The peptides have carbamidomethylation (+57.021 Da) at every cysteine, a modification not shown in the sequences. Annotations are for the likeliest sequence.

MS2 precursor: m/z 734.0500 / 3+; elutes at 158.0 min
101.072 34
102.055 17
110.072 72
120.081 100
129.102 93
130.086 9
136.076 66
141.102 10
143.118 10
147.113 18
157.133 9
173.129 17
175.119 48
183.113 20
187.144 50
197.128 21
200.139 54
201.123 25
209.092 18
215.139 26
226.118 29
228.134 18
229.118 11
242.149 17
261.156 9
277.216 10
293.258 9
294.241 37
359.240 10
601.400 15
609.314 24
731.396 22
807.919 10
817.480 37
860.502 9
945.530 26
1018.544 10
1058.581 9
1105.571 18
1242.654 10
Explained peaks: 175.119 [y1], 731.396 [y6], 1018.544 [y9], 1105.571 [y10], 1242.654 [y11], 807.919 [y14++], 215.139 [b2], 197.128 [b2-H2O], 187.144 [a2], 101.072 [imm. Q], 102.055 [imm. E], 110.072 [imm. H], 120.081 [imm. F]
Proposed sequence: TIQIEFPQHSSSLLESLNR at M+1
Confidence: medium
Could also be: TIQ(+0.98)IEFPQHSSSLLESLNR - very low
A deamidated peptide is hard to tell from a heavier isotope of the unmodified one.
Protein match: Zinc finger and BTB domain-containing protein 9 (ZBTB9, Q96C00); Neutral mass: 2199.128 Da (M+1 peak)

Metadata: This one is from Homo sapiens. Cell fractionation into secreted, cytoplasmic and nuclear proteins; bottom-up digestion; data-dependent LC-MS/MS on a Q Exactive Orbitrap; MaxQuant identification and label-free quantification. Sample conditions: strain: primary human umbilical vein endothelial cells (HUVEC); material: cells; extract: nuclear protein fraction; treatment: untreated control; method: Q Exactive, data-dependent label-free. Peptides were generated by digestion with trypsin. Peptide fragmentation: HCD.